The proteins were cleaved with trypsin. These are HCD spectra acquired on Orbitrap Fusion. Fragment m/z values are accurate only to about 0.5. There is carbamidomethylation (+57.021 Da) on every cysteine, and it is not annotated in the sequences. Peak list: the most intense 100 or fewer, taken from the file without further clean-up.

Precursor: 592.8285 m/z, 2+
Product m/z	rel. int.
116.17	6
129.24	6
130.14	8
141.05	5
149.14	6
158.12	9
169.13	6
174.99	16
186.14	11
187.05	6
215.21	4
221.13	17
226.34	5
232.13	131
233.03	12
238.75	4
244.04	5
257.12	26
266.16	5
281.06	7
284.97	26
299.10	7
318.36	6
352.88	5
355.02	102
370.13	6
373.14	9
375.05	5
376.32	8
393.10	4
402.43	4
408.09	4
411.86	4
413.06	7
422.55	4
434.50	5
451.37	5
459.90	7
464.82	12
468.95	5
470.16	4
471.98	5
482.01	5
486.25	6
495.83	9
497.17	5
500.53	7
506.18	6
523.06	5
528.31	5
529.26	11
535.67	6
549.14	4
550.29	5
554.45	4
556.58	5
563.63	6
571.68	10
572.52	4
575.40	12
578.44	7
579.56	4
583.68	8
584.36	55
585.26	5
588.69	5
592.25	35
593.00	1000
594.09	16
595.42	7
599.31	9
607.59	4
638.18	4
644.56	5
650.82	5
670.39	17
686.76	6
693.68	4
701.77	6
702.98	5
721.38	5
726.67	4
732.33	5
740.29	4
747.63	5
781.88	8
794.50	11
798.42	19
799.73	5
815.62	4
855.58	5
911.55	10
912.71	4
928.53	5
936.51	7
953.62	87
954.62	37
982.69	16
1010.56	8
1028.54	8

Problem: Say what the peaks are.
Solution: b2-NH3 = 169.13; y1 = 174.99; b2 = 186.14; y2 = 232.13; b3 = 257.12; b4 = 370.13; y8^2+ = 464.82; y4-NH3 = 486.25; y6-NH3 = 670.39; y7-NH3 = 798.42; y8 = 928.53; b9-NH3 = 936.51; b9 = 953.62; b9 iso1 = 954.62; b10 = 1010.56

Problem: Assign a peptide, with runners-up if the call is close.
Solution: NAALQALRDGR (99%)

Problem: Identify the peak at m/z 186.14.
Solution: The ion b2 accounts for m/z 186.14: the first 2 residues (NA), charge 1+.

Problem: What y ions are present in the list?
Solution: y1, y2 and y8.